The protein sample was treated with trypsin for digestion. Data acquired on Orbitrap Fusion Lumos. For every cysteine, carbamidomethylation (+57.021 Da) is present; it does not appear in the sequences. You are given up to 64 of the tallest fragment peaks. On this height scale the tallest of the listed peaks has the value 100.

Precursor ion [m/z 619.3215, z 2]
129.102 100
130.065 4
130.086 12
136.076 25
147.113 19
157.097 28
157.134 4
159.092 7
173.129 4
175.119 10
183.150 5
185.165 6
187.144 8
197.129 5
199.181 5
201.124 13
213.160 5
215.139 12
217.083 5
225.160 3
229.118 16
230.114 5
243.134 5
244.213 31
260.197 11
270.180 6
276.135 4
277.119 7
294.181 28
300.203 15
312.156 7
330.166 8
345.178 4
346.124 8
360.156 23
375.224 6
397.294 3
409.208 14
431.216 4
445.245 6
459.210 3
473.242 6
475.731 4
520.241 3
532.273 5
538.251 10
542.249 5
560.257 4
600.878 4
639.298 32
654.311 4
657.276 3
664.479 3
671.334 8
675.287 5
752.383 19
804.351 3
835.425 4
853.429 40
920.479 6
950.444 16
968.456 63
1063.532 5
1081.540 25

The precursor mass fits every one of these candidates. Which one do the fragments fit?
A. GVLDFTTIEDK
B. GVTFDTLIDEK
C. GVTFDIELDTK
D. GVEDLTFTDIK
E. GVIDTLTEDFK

The answer is GVIDTLTEDFK, option E. Matched b and y ions by option: 7 for A, 4 for B, 4 for C, 5 for D and 11 for E.

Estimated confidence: secure
Ion assignments:
a2	129.102
y8	968.456
y7	853.429
y5	639.298
b2	157.097
y2	294.181
y9	1081.540
y6	752.383
y1	147.113
ID internal	229.118
y8-18	950.444
y3	409.208
ID-28 internal	201.124
y1-17	130.086
TL internal	215.139
y4	538.251
IDT internal	330.166
TED internal	346.124
TL-28 internal	187.144
IDT-18 internal	312.156
b3	270.180
VI-28 internal	185.165
y9-18	1063.532
DT internal	217.083
VI internal	213.160
TL-18 internal	197.129
y9-18(2+)	532.273
DTLT internal	431.216
y7-18	835.425
y8-18(2+)	475.731
y4-18	520.241
LTED internal	459.210